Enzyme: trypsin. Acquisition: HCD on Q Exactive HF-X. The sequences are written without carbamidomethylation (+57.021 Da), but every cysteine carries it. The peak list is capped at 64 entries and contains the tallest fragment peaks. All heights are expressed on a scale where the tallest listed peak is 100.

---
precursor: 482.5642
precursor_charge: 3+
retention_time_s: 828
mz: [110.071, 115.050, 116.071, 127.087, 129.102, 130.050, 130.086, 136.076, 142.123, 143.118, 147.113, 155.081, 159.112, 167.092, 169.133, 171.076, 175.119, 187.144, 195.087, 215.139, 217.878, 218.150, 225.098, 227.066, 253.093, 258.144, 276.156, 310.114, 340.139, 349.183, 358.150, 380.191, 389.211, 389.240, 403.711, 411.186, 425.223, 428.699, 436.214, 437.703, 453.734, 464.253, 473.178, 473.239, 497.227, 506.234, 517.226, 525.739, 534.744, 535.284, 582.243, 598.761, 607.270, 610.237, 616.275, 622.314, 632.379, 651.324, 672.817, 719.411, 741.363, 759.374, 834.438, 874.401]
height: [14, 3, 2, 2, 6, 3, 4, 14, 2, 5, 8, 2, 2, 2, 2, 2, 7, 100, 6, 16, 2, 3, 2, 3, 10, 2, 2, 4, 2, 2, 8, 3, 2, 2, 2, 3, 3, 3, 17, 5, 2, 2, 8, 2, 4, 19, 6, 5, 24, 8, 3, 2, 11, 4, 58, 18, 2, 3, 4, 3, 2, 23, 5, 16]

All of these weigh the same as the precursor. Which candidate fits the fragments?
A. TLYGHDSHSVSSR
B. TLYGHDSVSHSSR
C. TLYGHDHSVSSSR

C fits best.

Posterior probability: 99%
Interpreted peaks:
175.119  y(1)
349.183  y(3)
436.214  y(4)
535.284  y(5)
622.314  y(6)
759.374  y(7)
380.191  y(7)^2
874.401  y(8)
437.703  y(8)^2
506.234  y(9)^2
534.744  y(10)^2
616.275  y(11)^2
411.186  y(11)^3
672.817  y(12)^2
215.139  b(2)
741.363  y(7)-18
428.699  y(8)-18^2
497.227  y(9)-18^2
525.739  y(10)-18^2
607.270  y(11)-18^2
187.144  a(2)
167.092  int GH-28
195.087  int GH
225.098  int HS
253.093  int HD
310.114  int GHD
358.150  int YGH
473.178  int YGHD
110.071  H immonium
136.076  Y immonium